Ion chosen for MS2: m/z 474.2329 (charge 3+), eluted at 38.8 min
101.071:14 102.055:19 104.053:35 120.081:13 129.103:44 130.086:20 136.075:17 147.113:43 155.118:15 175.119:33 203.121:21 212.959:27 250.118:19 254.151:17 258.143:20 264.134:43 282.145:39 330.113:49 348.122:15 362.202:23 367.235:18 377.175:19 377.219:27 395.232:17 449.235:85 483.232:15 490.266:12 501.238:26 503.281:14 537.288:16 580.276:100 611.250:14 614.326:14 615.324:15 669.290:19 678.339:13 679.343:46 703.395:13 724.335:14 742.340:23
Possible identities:
1) EAM(ox)PPSIVMSSQK [near certain, 99%]
Precursor mass error: +2.2 ppm; Intensity explained: 65%; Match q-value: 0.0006; Protein: NADH dehydrogenase [ubiquinone] 1 alpha subcomplex subunit 7 (NDUFA7, Q05752); Position in protein: 62-74; Protein's organism: Bos taurus; Neutral mass: 1419.677 Da; Order not shown by the fragments: E1-M3, P4-I7, S11-Q12
Annotated peaks:
101.071 14 Q immonium
102.055 19 a1
104.053 35 M immonium
120.081 13 unknown
129.103 44 y1-H2O
130.086 20 y1-NH3
136.075 17 unknown
147.113 43 y1
155.118 15 unknown
175.119 33 unknown
203.121 21 unknown
212.959 27 unknown
250.118 19 unknown
254.151 17 unknown
258.143 20 y2-NH3
264.134 43 PPS-H2O internal
282.145 39 PPS internal
330.113 49 b3-H2O
348.122 15 b3
362.202 23 y3
367.235 18 unknown
377.175 19 unknown
377.219 27 unknown
395.232 17 PPSI internal
449.235 85 y4
483.232 15 unknown
490.266 12 unknown
501.238 26 unknown
503.281 14 unknown
537.288 16 y10 2+
580.276 100 y5
611.250 14 b6-H2O
614.326 14 unknown
615.324 15 unknown
669.290 19 unknown
678.339 13 unknown
679.343 46 y6
703.395 13 unknown
724.335 14 b7-H2O
742.340 23 b7
Likely also present: RNETLTSLNLEK [z=3] - b4 501.24, y4 503.28, b5 614.33, y6 703.40

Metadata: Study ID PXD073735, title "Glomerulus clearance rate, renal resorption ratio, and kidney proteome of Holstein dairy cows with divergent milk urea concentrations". Taxon: Bos taurus. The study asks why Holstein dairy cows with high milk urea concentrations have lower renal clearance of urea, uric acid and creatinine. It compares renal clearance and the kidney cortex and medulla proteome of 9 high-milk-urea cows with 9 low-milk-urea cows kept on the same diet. The sample: strain: German Holstein; material: kidney cortex and medulla; medium: total mixed ration, 15% crude protein. Digestion was done with trypsin. Instrument = Q Exactive HF.